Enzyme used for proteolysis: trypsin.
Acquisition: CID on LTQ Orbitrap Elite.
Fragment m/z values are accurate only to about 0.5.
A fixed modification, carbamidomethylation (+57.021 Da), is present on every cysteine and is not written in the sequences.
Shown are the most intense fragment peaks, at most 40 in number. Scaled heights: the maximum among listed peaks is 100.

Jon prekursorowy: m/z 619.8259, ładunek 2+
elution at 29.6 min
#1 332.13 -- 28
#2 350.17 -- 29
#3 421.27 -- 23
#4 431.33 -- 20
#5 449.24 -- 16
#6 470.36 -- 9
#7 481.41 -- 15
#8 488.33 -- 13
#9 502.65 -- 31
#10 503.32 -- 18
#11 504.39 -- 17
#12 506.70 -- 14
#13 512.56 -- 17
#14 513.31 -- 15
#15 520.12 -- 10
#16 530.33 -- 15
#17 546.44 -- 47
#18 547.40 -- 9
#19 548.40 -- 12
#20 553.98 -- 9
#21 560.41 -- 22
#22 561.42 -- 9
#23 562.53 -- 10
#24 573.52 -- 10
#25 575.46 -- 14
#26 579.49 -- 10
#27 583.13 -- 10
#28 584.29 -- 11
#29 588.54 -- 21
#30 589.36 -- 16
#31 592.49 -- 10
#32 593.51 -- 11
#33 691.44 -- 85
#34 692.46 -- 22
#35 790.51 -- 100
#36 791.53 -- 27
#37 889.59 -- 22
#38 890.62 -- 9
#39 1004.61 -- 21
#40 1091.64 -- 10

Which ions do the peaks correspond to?
431.33 = y(4)+ | 560.41 = y(5)+ | 691.44 = y(6)+ | 790.51 = y(7)+ | 889.59 = y(8)+ | 1004.61 = y(9)+ | 502.65 = y(9)++ | 1091.64 = y(10)+ | 546.44 = y(10)++ | 350.17 = b(3)+ | 449.24 = b(4)+ | 548.40 = b(5)+ | 332.13 = b(3)-H2O+ | 530.33 = b(5)-H2O+ | 421.27 = a(4)+ | 561.42 = y(5)+ iso1 | 692.46 = y(6)+ iso1 | 791.53 = y(7)+ iso1 | 890.62 = y(8)+ iso1

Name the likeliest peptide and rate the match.
- FSDVVMEVGKK	99%

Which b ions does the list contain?
b3, b4 and b5.

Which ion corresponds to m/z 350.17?
The peak at m/z 350.17 is b(3)+: the first 3 residues (FSD), charge 1+.

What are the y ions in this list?
y4, y5, y6, y7, y8, y9 and y10.

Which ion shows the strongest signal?
The peak at m/z 790.51 is y(7)+: the last 7 residues (VMEVGKK), charge 1+.